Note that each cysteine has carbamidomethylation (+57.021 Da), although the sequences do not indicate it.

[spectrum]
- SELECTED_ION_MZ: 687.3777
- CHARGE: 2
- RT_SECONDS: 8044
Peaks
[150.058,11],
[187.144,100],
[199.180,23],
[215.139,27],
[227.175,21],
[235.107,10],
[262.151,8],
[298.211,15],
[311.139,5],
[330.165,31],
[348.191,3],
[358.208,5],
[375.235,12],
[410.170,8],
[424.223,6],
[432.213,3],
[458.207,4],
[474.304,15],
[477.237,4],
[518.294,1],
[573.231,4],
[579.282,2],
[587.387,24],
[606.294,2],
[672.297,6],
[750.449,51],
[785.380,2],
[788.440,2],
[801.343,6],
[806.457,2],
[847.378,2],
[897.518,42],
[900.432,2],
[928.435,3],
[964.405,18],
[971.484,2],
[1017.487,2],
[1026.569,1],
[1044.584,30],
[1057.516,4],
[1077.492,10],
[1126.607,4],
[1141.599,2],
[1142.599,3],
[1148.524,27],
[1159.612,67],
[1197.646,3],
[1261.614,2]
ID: TLDFFYLVISR (high)
PTMs: none; Chemical formula: C67H100N14O17; Monoisotopic mass: 1372.7391 Da; Error: +1.3 ppm; Bonds covered: 8 of 10; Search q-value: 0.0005; Measured neutral mass: 1372.741 Da; Order not fixed by the main ion series: T1-L2, S10-R11
Marked peaks: 187.144 -> a2, 1159.612 -> y9, 750.449 -> y6, 897.518 -> y7, 330.165 -> b3, 1044.584 -> y8, 215.139 -> b2, 587.387 -> y5, 474.304 -> y4, 375.235 -> y3, 410.170 -> internal DFF, 262.151 -> y2, 424.223 -> internal FYL, 311.139 -> internal FY, 358.208 -> y3-NH3, 573.231 -> internal DFFY, 458.207 -> internal FFY, 477.237 -> b4, 1142.599 -> y9-H2O iso1, 1141.599 -> y9-H2O, 606.294 -> b5-H2O, 1026.569 -> y8-H2O

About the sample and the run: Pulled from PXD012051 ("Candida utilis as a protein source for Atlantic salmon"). The sample comes from Salmo salar. Conditions of this sample: material: blood plasma. For digestion, trypsin was used. The instrument was Q Exactive.